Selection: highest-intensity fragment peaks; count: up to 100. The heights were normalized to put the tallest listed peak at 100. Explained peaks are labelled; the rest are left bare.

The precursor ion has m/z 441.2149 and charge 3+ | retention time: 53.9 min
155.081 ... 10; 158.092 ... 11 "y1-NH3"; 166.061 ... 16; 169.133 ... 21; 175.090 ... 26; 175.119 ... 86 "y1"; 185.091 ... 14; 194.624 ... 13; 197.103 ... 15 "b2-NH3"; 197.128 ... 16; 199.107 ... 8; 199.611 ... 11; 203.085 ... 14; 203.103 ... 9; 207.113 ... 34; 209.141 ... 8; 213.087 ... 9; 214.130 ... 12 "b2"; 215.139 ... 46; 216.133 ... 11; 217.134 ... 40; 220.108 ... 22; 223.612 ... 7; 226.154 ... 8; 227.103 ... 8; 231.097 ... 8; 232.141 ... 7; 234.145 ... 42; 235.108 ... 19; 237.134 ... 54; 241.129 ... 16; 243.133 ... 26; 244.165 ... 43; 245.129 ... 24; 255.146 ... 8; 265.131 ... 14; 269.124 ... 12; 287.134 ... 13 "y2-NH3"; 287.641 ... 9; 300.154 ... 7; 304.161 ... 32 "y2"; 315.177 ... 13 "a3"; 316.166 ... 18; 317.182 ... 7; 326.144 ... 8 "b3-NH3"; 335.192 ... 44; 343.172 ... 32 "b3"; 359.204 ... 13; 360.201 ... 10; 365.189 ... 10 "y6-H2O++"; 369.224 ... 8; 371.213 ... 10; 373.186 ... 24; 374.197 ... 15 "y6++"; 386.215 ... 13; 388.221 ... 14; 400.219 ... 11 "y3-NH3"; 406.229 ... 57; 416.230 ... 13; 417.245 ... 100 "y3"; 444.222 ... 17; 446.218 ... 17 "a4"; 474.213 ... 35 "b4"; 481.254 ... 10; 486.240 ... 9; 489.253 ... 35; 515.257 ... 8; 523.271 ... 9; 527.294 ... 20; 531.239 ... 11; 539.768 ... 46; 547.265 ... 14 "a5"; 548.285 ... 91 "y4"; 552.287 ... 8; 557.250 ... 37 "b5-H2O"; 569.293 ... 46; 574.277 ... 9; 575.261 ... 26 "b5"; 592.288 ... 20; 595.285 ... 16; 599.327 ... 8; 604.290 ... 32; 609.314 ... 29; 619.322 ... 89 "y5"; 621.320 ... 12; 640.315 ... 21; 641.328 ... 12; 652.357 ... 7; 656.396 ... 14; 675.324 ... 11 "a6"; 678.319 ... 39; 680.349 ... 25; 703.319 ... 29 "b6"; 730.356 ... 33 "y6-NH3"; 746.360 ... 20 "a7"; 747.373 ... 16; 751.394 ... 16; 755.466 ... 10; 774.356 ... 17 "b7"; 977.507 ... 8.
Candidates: {"GREMTQAMLER": "99%"}
Mass error: -3.8 ppm | Explained intensity: 36% | Bonds covered: 9 of 10 | Source protein: Transcriptional regulator, LacI family (SPO3684, Q5LM80) | Position in protein: 232-242 | Residues whose order the peaks leave open: G1-R2
Likely co-fragmented peptide: VHPFAGAAYATSK (3+), giving y2 234.15, b2 237.13, y3 335.19, y4 406.23, b4 481.25, y5 569.29, b6 609.31, b7 680.35, b8 751.39

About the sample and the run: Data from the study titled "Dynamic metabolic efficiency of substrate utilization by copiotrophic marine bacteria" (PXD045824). Organisms in this study: Alteromonas macleodii and Ruegeria pomeroyi DSS-3. Sample conditions: strain: DSS-3; material: cells; medium: acetate. Proteolysis: trypsin. MS used: Orbitrap Fusion.